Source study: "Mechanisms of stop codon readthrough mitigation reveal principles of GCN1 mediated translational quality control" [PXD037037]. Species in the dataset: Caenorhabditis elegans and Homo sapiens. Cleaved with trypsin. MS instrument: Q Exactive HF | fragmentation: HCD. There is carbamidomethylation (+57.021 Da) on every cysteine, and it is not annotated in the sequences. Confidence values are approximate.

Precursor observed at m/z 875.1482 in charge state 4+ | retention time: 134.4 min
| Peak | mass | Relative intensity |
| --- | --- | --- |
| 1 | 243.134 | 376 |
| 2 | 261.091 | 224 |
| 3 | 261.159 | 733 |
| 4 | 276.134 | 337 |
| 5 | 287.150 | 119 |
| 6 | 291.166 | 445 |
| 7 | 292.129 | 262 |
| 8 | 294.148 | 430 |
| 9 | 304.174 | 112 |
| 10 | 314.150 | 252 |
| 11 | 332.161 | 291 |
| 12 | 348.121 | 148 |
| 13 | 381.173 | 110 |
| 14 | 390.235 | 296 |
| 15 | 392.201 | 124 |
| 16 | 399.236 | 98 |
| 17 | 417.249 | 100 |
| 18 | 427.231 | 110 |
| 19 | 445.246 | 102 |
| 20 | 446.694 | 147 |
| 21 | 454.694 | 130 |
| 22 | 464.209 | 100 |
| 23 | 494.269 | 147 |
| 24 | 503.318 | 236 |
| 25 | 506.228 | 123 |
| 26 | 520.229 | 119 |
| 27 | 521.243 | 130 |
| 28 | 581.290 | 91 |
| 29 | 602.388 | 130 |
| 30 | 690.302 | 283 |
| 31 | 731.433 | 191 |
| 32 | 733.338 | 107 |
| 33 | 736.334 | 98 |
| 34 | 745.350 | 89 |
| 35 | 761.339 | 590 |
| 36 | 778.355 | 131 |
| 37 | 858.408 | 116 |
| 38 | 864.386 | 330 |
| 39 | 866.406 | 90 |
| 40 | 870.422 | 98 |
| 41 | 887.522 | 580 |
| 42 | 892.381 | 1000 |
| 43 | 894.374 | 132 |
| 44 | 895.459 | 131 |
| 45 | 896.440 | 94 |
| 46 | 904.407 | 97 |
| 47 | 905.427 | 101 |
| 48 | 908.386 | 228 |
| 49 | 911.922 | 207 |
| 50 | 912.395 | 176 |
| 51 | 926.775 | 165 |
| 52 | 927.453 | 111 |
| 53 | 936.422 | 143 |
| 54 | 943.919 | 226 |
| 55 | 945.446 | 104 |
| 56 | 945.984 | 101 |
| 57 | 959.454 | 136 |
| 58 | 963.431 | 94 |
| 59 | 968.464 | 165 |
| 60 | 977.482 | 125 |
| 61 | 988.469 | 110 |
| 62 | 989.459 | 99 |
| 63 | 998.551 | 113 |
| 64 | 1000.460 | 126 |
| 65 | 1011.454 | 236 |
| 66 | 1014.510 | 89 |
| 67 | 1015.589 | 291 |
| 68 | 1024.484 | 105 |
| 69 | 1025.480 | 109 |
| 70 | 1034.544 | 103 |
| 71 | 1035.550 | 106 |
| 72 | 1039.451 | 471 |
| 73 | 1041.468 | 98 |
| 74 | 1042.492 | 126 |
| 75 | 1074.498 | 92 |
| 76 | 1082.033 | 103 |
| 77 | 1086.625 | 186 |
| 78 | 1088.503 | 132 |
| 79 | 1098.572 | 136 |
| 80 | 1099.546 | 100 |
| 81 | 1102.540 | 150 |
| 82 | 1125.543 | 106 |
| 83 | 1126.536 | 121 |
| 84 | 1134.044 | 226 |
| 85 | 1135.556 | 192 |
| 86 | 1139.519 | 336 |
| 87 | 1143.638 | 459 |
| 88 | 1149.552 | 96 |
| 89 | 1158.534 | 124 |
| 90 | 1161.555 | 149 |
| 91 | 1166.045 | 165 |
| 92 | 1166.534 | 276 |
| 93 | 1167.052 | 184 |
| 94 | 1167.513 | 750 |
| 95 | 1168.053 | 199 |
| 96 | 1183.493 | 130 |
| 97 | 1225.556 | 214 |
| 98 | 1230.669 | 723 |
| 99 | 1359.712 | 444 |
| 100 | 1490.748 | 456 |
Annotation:
287.150,b(2)-NH3
294.148,y(2)
304.174,b(2)
314.150,int(PSF-H2O)
332.161,int(PSF)
381.173,b(6)++
445.246,int(PSFL)
446.694,b(7)++
464.209,b(3)
494.269,y(4)
520.229,b(8)++
690.302,b(5)
745.350,y(20)+++
761.339,b(6)
858.408,y(7)
864.386,a(7)
892.381,b(7)
895.459,y(8)-CH4SO
911.922,y(17)-CH4SO++
943.919,y(17)++
959.454,y(8)
968.464,y(18)-CH4SO++
1000.460,y(18)++
1011.454,a(8)
1039.451,b(8)
1088.503,y(9)
1134.044,y(21)-CH4SO++
1139.519,a(9)
1161.555,y(10)-CH4SO
1166.045,y(21)++
1166.534,parent+++
1167.513,b(9)
1225.556,y(10)
Leading candidate: FRCPEAMFQPSFLGM[+15.9949]ESAGIHETSYNSIM[+15.9949]K
ID confidence: very strong
Modified residues: oxidation on M15 and oxidation on M29
Error: +2.2 ppm
Matched intensity: 40%
Cleavages seen: 16 of 29
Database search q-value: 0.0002
Residues the ladder does not order: F1-R2, P4-E5, S11-F12, G14-I20, S24-N26, S27-I28, M29-K30
Apparently also in the isolation window: FIMESGAQGVEVIVSGK, charge 2, m/z 875.96; its peaks: b(2) 261.159, y(3) 291.166, y(4) 390.235, b(3) 392.201, y(5) 503.318, b(4) 521.243, y(6) 602.388, y(7) 731.433, b(7) 736.334, y(9) 887.522, y(11) 1086.625, y(12) 1143.638, y(13) 1230.669, y(14) 1359.712, y(15) 1490.748